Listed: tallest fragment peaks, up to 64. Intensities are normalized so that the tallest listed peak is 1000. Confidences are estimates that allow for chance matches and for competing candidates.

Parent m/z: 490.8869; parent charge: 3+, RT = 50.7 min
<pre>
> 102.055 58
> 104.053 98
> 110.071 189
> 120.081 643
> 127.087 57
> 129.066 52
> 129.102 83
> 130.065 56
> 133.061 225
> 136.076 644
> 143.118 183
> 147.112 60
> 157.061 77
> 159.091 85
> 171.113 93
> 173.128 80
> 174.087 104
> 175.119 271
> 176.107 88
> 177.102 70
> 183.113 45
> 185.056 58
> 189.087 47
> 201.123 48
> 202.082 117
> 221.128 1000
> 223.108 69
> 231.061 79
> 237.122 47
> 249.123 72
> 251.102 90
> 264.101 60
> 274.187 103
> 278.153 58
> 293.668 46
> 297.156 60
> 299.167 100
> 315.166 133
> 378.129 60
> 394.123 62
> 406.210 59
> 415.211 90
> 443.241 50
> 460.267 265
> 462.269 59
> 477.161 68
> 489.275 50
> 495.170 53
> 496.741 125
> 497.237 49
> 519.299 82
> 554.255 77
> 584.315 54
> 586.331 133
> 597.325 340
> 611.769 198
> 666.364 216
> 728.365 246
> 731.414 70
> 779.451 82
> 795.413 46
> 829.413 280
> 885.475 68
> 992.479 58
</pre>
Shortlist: {"TFDDYTMHWVR": "99%"}
Modified residues: none
Molecular formula: C67H91N17O19S
Mass error: -0.6 ppm
Matched intensity: 63%
Bonds covered: 9 of 10
Protein: Immunoglobulin heavy variable 3-43 (IGHV3-43, A0A0B4J1X8)
Position in protein: 47-57
Species: Homo sapiens
Neutral mass: 1469.639 Da
Order taken from the database: T1-F2
Peaks accounted for: 221.128 a2, 136.076 Imm-Y, 120.081 Imm-F, 597.325 y4, 829.413 y6, 175.119 y1, 460.267 y3, 728.365 y5, 611.769 y9^2, 110.071 Imm-H, 496.741 y7^2, 274.187 y2, 299.167 y4^2, 104.053 Imm-M, 415.211 y6^2, 159.091 Imm-W, 231.061 internal DD, 554.255 y8^2, 249.123 b2, 394.123 internal DDY, 378.129 internal FDD, 406.210 y6-H2O^2, 992.479 y7, 495.170 internal DDYT, 443.241 y3-NH3

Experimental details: The sample is from Homo sapiens. Sample details: material: serum antibodies; clinical group: pemphigus; extract: desmoglein affinity column unbound fraction; method: LC-MS/MS, Q Exactive Plus. These are HCD spectra.